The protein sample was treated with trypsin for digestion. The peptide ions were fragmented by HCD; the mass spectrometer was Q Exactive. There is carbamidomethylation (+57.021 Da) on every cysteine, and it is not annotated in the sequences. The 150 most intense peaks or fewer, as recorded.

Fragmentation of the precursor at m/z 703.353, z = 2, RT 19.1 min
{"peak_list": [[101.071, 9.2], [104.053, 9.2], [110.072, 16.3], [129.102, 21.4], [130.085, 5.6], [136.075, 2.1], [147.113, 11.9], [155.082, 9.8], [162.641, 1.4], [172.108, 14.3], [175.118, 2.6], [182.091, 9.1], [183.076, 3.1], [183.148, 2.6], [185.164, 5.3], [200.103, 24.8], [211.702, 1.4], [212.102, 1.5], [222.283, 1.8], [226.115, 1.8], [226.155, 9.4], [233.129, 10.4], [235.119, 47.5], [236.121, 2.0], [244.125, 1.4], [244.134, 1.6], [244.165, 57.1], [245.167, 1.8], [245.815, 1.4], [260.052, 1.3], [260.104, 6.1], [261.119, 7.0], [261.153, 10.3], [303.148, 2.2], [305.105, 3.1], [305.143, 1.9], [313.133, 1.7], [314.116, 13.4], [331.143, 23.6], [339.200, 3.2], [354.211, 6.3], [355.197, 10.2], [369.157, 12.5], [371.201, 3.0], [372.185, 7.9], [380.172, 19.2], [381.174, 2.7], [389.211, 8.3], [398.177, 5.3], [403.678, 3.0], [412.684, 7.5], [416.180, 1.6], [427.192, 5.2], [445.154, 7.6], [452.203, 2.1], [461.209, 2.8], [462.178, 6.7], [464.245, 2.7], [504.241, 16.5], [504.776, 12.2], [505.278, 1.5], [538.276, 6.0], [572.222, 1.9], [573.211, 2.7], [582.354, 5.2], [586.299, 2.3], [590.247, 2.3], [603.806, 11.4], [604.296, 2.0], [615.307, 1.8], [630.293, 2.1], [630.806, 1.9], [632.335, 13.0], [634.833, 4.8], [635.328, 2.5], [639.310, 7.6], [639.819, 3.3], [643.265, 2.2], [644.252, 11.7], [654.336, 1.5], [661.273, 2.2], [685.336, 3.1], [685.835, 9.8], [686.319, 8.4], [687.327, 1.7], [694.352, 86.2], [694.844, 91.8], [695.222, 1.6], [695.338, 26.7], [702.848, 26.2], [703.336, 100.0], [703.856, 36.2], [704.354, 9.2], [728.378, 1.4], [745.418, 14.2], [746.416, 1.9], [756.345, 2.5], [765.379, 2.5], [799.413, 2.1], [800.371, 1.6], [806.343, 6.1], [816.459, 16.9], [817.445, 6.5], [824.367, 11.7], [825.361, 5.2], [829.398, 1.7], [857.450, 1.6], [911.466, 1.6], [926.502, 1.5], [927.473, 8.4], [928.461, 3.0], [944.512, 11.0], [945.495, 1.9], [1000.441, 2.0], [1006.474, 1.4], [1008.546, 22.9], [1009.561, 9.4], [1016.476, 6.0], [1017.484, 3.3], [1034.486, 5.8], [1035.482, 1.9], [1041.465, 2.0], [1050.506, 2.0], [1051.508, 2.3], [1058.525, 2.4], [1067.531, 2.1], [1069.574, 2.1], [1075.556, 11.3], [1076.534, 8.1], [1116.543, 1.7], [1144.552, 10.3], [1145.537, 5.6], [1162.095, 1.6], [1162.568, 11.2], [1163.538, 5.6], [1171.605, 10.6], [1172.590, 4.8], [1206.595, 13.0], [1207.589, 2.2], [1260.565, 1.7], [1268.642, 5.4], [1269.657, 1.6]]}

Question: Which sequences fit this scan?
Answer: QAMMQALKDQNK
ID confidence: very strong

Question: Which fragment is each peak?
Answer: 101.071 = a1 | 104.053 = imm(M) | 129.102 = y1-H2O | 130.085 = y1-NH3 | 147.113 = y1 | 172.108 = a2 | 182.091 = b2-H2O | 183.076 = b2-NH3 | 200.103 = b2 | 244.125 = y2-NH3 | 260.104 = int MQ | 261.153 = y2 | 303.148 = a3 | 313.133 = b3-H2O | 314.116 = b3-NH3 | 331.143 = b3 | 371.201 = y3-H2O | 372.185 = y3-NH3 | 389.211 = y3 | 445.154 = b4-NH3 | 462.178 = b4 | 464.245 = y8-NH3 2+ | 504.241 = y4 | 538.276 = y9 2+ | 572.222 = b5-H2O | 573.211 = b5-NH3 | 590.247 = b5 | 603.806 = y10 2+ | 615.307 = y5-NH3 | 630.293 = b11 2+ | 630.806 = y11-NH3 2+ | 632.335 = y5 | 639.310 = y11 2+ | 643.265 = b6-H2O | 644.252 = b6-NH3 | 661.273 = b6 | 694.352 = precursor-H2O 2+ | 694.844 = precursor-NH3 2+ | 728.378 = y6-NH3 | 745.418 = y6 | 746.416 = y6 isotope | 756.345 = b7-H2O | 799.413 = y7-NH3 | 816.459 = y7 | 926.502 = y8-H2O | 927.473 = y8-NH3 | 944.512 = y8 | 1000.441 = b9-NH3 | 1058.525 = y9-NH3 | 1075.556 = y9 | 1145.537 = b10 | 1206.595 = y10 | 1207.589 = y10 isotope

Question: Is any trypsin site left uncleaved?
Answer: The peptide has 1, after K8.

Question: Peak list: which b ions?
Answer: b2, b3, b4, b5, b6, b10 and b11.

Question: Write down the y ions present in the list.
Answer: y1, y2, y3, y4, y5, y6, y7, y8, y9, y10 and y11.

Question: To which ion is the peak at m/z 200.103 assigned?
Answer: The signal at m/z 200.103 is annotated b2: the first 2 residues (QA), charge 1+.